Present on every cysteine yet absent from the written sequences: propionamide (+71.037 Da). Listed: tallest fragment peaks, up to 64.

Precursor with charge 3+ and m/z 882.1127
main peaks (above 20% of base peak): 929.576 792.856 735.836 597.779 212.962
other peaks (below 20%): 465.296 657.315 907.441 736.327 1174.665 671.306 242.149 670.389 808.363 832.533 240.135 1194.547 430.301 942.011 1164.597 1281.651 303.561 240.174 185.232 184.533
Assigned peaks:
y4	430.301
y8	832.533
y9	929.576
y9++	465.296
y11	1174.665
b2	242.149
b5	671.306
b6	808.363
b7	907.441
b10	1194.547
b10++	597.779
b12++	735.836
b13++	792.856
internal-PAA	240.135
Leading candidate: IQYHEHVTEGFENMPAAFIGLLK (confidence 90%)
Protein match: Prostaglandin reductase 1 (PTGR1, Q3SZJ4) | Location: 296-318 | Neutral mass: 2643.316 Da | Stretches of unproven order: I1-Q2, Y3-E5, T8-G10, F11-E12, A16-I19, G20-K23

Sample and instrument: Sample from Bos taurus. Experimental condition: strain: German Holstein; material: kidney cortex and medulla; medium: total mixed ration, 15% crude protein. Digestion: trypsin. Instrument of acquisition: Q Exactive HF.